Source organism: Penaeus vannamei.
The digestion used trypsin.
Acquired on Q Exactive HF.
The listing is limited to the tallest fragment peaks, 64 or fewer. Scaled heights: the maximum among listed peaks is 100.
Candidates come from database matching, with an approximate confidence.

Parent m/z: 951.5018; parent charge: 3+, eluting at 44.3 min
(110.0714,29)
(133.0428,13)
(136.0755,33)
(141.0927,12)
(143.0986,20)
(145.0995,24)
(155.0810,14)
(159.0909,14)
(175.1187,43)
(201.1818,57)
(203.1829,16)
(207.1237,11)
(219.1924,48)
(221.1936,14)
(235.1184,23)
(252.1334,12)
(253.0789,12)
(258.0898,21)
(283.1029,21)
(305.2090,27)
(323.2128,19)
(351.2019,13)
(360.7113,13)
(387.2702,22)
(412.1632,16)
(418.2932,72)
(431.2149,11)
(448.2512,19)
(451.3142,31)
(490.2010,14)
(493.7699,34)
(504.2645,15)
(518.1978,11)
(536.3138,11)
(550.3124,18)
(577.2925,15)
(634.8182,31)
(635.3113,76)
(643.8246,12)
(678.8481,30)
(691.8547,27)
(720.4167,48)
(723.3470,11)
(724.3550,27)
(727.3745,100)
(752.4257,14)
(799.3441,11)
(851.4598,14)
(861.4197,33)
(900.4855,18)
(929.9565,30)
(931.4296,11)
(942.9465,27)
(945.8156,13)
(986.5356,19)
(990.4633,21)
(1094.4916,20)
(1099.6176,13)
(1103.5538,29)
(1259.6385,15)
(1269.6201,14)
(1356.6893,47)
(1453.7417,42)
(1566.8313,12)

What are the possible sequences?
QGDPHGK[iTRAQ8plex]FDLPPGVLEHFETATR - fairly high

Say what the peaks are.
* 110.0714 = Imm-H
* 155.0810 = int(PG)
* 175.1187 = y1
* 207.1237 = int(PH-CO)
* 235.1184 = int(PH)
* 252.1334 = int(PPG)
* 283.1029 = b3-H2O
* 351.2019 = int(PPGV)
* 431.2149 = y7²⁺
* 448.2512 = y4
* 504.2645 = b7-NH3²⁺
* 518.1978 = b5-NH3
* 577.2925 = y5
* 634.8182 = b9-H2O²⁺
* 635.3113 = b9-NH3²⁺
* 643.8246 = b9²⁺
* 678.8481 = y12²⁺
* 691.8547 = b10-NH3²⁺
* 724.3550 = y6
* 727.3745 = y13²⁺
* 752.4257 = int(GK[iTRAQ8plex]FD)
* 851.4598 = y20³⁺
* 861.4197 = y7
* 945.8156 = p-NH3³⁺
* 986.5356 = int(PHGK[iTRAQ8plex]FD)
* 990.4633 = y8
* 1103.5538 = y9
* 1259.6385 = y11
* 1269.6201 = b9-NH3
* 1356.6893 = y12
* 1453.7417 = y13
* 1566.8313 = y14